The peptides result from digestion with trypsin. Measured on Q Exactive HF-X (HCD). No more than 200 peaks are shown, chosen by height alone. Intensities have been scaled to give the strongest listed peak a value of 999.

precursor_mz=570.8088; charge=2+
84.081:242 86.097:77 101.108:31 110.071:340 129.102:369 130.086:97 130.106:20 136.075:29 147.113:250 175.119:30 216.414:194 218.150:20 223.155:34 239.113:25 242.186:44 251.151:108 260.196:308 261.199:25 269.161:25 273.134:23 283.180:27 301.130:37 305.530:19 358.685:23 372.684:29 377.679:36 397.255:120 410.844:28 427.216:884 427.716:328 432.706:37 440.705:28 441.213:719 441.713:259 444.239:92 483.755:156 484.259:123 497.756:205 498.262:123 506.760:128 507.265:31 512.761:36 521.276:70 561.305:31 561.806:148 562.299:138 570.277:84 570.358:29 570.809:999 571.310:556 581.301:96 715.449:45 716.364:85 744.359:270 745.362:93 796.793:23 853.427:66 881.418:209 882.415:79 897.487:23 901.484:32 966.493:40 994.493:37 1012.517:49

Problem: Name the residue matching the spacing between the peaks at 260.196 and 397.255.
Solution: A gap of 137.059 fits histidine (H), residue mass 137.059.

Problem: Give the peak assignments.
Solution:
m/z 147.113: y1 +K
m/z 260.196: y2 +L
m/z 397.255: y3 +H
m/z 521.276: y8++
m/z 444.239: b4
m/z 581.301: b5 +H
m/z 744.359: b6 +Y
m/z 372.684: b6++
m/z 881.418: b7 +H
m/z 441.213: b7++
m/z 994.493: b8 +L
m/z 497.756: b8++
m/z 130.086: y1-NH3
m/z 242.186: y2-H2O
m/z 512.761: y8-NH3++
m/z 427.216: b4-NH3
m/z 129.102: a2
m/z 716.364: a6
m/z 853.427: a7
m/z 561.806: precursor-H2O++
m/z 562.299: precursor-NH3++
m/z 570.809: precursor++
m/z 223.155: HL-CO internal
m/z 251.151: HL internal
m/z 273.134: HY-CO internal
m/z 301.130: HY internal
m/z 84.081: K-NH3 immonium
m/z 86.097: L/I immonium
m/z 101.108: K immonium
m/z 110.071: H immonium
m/z 136.075: Y immonium
m/z 130.106: a2 M+1
m/z 261.199: y2 M+1
m/z 441.713: b7++ M+1
m/z 498.262: b8++ M+1
m/z 571.310: precursor++ M+1
m/z 745.362: b6 M+1
m/z 882.415: b7 M+1

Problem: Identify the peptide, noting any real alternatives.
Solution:
1. VGMRHYHLK, 98%

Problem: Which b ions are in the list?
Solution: b4, b5, b6, b7 and b8.

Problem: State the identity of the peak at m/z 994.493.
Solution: Ion: b8. m/z: 994.493. Corresponds to the first 8 residues (VGMRHYHL), charge 1+.

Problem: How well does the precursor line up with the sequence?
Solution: The deviation from the calculated m/z of 570.8084 is +0.7 ppm.